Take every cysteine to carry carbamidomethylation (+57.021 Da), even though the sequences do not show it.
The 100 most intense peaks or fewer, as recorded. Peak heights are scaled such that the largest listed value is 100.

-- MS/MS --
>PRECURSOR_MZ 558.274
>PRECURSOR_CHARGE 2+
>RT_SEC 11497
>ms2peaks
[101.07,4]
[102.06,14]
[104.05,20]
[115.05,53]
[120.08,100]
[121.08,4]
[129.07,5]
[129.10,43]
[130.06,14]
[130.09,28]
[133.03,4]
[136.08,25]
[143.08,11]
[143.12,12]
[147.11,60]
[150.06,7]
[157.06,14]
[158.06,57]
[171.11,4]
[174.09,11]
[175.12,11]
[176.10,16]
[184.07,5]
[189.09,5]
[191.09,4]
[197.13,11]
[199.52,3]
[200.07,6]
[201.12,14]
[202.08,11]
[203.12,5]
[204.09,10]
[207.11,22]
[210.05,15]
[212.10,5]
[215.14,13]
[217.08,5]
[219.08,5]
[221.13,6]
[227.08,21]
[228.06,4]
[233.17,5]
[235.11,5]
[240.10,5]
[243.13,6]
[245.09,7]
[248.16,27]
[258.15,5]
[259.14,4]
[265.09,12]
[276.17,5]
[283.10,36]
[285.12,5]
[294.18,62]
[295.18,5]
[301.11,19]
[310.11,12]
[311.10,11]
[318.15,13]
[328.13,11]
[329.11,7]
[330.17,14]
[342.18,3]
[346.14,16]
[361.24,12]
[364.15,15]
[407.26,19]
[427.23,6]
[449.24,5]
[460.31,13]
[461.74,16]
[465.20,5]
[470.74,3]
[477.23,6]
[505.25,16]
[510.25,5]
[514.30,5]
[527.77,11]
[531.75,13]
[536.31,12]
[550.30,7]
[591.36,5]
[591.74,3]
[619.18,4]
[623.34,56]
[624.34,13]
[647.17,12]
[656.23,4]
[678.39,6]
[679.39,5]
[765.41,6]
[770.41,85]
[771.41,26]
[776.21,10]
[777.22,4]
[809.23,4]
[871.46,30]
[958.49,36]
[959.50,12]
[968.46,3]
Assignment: (+43.01)-NSTFSEIFK
Certainty: almost certain
PTMs: carbamylation on the N-terminus
Formula: C50H74N12O17
Matched intensity: 58%
Bond coverage: 8 of 8
Protein match: Transketolase (TKT, P29401)
Location: 344-352
Species: Homo sapiens
Observed mass: 1114.533 Da
Fragment assignments:
102.06,Imm-E
120.08,Imm-F
121.08,Imm-F M+1
129.10,y_1-H2O
130.06,a_1
130.09,y_1-NH3
147.11,y_1
158.06,b_1
189.09,internal ST
207.11,internal FS-CO
215.14,internal EI-CO
217.08,internal SE
227.08,b_2-H2O
228.06,b_2-NH3
235.11,internal FS
243.13,internal EI
245.09,b_2
276.17,y_2-H2O
294.18,y_2
295.18,y_2 M+1
318.15,a_3
328.13,b_3-H2O
329.11,b_3-NH3
330.17,internal SEI
346.14,b_3
364.15,internal FSE
407.26,y_3
427.23,y_7-H2O^2
470.74,y_8-H2O^2
477.23,internal FSEI
536.31,y_4
623.34,y_5
624.34,y_5 M+1
770.41,y_6
771.41,y_6 M+1
871.46,y_7
958.49,y_8
959.50,y_8 M+1

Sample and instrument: Species of origin: Homo sapiens. Recorded for this sample: material: cell line; strain: IGROV1. Digestion of the proteins employed trypsin. Tandem mass spectra were obtained by HCD.